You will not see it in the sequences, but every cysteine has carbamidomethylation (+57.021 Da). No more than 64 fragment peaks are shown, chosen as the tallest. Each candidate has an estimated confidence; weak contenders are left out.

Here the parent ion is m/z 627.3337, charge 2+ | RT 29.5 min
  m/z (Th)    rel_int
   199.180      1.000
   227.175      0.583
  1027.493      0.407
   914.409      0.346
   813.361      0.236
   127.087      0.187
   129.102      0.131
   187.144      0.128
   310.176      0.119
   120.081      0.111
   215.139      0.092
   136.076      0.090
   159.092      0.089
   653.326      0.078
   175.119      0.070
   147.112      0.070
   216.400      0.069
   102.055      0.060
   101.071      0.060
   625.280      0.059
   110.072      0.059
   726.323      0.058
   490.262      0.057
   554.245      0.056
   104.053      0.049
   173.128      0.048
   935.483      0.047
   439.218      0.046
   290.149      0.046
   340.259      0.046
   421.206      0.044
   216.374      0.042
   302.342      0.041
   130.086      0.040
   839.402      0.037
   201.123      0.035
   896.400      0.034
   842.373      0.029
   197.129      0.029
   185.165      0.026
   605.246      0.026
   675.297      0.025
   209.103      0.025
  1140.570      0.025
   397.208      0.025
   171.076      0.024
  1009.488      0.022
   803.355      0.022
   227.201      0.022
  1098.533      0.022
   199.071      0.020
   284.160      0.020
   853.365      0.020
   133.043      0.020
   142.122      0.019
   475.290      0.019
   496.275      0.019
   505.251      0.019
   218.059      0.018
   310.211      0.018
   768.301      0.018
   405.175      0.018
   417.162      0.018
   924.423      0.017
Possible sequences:
  LIITSTADEYK, probability 0.70
  LLITSTADEYK, probability 0.30
The sequence fits with Ile and with Leu.
Neutral mass: 1252.653 Da
Marked peaks (best match): imm E 102.055, y1-H2O 129.102, y1-NH3 130.086, imm Y 136.076, y1 147.112, int IT-CO 187.144, int IT-H2O 197.129, a2 199.180, int IT 215.139, b2 227.175, y2 310.176, b3 340.259, int TADE 417.162, y3-H2O 421.206, y3 439.218, y4 554.245, y5 625.280, y6 726.323, y7 813.361, y8-H2O 896.400, y8 914.409, y9-H2O 1009.488, y9 1027.493, y10 1140.570

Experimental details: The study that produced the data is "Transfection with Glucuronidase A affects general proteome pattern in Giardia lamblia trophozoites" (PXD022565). The specimen is from Giardia duodenalis assemblage B. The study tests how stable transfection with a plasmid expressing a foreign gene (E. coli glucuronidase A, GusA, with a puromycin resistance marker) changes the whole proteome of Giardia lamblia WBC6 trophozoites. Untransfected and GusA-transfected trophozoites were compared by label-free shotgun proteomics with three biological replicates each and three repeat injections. Sample conditions: strain: WBC6; material: trophozoites; genotype: wild type (untransfected); medium: modified TYI-S-33. Proteolysis: trypsin. The spectra come from Q Exactive HF, and fragmentation was by HCD.